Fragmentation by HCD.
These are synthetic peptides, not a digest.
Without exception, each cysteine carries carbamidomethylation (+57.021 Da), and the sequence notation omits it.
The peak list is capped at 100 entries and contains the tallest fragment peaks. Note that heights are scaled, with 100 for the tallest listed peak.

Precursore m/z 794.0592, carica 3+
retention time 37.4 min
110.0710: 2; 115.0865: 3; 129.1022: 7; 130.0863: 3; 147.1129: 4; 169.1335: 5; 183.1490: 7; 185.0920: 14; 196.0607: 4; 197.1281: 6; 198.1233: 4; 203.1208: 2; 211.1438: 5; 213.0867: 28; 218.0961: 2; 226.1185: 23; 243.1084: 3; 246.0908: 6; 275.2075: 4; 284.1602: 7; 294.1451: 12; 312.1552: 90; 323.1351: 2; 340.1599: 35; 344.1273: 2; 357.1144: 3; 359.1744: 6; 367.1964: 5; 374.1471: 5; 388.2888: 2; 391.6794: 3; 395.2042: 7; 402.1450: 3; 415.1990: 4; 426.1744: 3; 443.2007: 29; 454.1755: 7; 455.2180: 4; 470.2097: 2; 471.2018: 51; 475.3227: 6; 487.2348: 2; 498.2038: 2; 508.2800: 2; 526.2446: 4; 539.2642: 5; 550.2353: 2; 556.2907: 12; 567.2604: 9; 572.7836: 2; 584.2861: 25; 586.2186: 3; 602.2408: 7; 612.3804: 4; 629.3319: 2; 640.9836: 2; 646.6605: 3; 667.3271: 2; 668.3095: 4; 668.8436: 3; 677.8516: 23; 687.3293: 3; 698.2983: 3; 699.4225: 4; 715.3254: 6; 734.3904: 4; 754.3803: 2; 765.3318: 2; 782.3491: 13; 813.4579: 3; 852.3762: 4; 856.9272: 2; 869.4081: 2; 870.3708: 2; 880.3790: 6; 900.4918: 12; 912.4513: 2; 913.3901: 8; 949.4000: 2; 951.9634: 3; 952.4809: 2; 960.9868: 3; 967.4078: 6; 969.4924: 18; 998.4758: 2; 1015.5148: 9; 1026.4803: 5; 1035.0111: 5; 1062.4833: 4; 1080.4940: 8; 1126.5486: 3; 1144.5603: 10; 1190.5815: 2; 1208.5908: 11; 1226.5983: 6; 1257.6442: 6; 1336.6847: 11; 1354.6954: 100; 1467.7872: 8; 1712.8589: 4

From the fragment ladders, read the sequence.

The 3+ precursor ion, m/z 794.0592, has neutral mass 2379.156 Da.

The y-ion series, read from the C-terminus, with a start of 19.018 (water plus a proton):
y1 147.1129: +128.0951 = K
y2 275.2075: +128.0946 = K
y3 388.2888: +113.0813 = L/I
y4 475.3227: +87.0339 = S
y5 612.3804: +137.0577 = H
y6 699.4225: +87.0421 = S
y7 813.4579: +114.0354 = N
y8 900.4918: +87.0339 = S
y9 1015.5148: +115.0230 = D
y10 1144.5603: +129.0455 = E
y11 1257.6442: +113.0839 = L/I
y12 1354.6954: +97.0512 = P
y13 1467.7872: +113.0918 = L/I
y15 1712.8589: +245.0717 = possibly M + N (order not shown)
From the last y ion to the intact peptide (MH+): 667.30 = a gap of unknown composition

With a proton (1.007) as the starting point, the b ladder from the N-terminus reads:
b2 213.0867: +212.0794 = possibly D + P (order not shown)
b3 312.1552: +99.0685 = V
b4 443.2007: +131.0455 = M
b6 668.3095: +225.1088 = possibly P + Q (order not shown)
b7 782.3491: +114.0396 = N
b8 913.3901: +131.0410 = M
b9 1026.4803: +113.0902 = L/I

Combined: {212.0794}VM{225.1088}NMLPLEDSNSHSLKK. These steps give only the mass of each gap. Leu and Ile weigh the same, so both are written L.

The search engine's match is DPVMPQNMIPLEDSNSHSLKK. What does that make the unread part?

212.0794 = DP (calculated 212.080)
225.1088 = PQ (calculated 225.111)
Peptide mass: 2379.156 Da (calculated).

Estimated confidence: 99%
Peak labels:
110.0710 imm(H)
129.1022 y1-H2O
130.0863 y1-NH3
147.1129 y1
169.1335 PV-CO internal
183.1490 IP-CO internal
185.0920 a2
197.1281 PV internal
198.1233 PQ-CO internal
211.1438 IP internal
213.0867 b2
218.0961 NM-CO internal
226.1185 PQ internal
243.1084 QN internal
246.0908 NM internal
275.2075 y2
284.1602 a3
294.1451 b3-H2O
312.1552 b3
340.1599 PQN internal
359.1744 NMI internal
374.1471 QNM internal
388.2888 y3
415.1990 a4
426.1744 SNSH internal
443.2007 b4
471.2018 MPQN internal
475.3227 y4
487.2348 QNMI internal
572.7836 y10++
584.2861 PQNMI internal
612.3804 y5
629.3319 y11++
667.3271 PVMPQN internal
668.3095 b6
668.8436 y12-H2O++
677.8516 y12++
699.4225 y6
734.3904 y13++
765.3318 b7-NH3
782.3491 b7
813.4579 y7
856.9272 y15++
900.4918 y8
912.4513 y16-NH3++
913.3901 b8
960.9868 y17-NH3++
969.4924 y17++
998.4758 a9
1015.5148 y9
1026.4803 b9
1035.0111 y18++
1126.5486 y10-H2O
1144.5603 y10
1190.5815 prec++
1257.6442 y11
1336.6847 y12-H2O
1354.6954 y12
1467.7872 y13
1712.8589 y15